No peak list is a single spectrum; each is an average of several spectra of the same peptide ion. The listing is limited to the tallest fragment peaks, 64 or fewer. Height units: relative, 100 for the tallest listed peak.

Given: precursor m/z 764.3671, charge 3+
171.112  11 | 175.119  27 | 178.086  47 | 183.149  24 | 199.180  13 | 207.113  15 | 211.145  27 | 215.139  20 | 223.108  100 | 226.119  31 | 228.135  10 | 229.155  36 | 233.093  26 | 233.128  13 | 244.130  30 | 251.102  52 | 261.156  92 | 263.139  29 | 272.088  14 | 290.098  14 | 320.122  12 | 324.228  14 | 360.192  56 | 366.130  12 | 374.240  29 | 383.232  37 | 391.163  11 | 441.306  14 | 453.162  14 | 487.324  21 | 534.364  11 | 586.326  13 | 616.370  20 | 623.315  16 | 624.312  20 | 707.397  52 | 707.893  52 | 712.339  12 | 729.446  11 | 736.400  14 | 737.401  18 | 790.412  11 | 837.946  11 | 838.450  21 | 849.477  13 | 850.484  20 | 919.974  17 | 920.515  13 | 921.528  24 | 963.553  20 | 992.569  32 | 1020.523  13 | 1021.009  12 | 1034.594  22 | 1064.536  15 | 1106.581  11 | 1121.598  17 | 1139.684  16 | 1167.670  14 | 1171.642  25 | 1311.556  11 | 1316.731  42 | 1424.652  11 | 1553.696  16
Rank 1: YSSDYFDQ[Deamidated]LHAYAIELINK (0.99)
Monoisotopic mass: 2290.0794 Da | Intensity explained: 47% | Backbone bonds with an ion: 13 of 18 | Source protein: Glutamine--tRNA ligase (glnS, P00962) | Stretches of unproven order: S3-D4, F6-D7, Q8-L9, Y12-A13, N18-K19
Fragment ions:
223.108 → a2
261.156 → y2
707.893 → y12^2+ isotope
251.102 → b2
707.397 → y12^2+
244.130 → y2-NH3
374.240 → y3
233.093 → b2-H2O
1171.642 → y10
1034.594 → y9
838.450 → y14^2+
487.324 → y4
616.370 → y5
963.553 → y8
919.974 → y15^2+
1064.536 → y18^2+
290.098 → int SSD
272.088 → int SSD-H2O
453.162 → b4
586.326 → y10^2+
320.122 → b3-H2O
1021.009 → y17^2+
366.130 → int SDY
729.446 → y6
228.135 → int IN

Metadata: Origin (species): Escherichia coli. The data were collected using HCD fragmentation.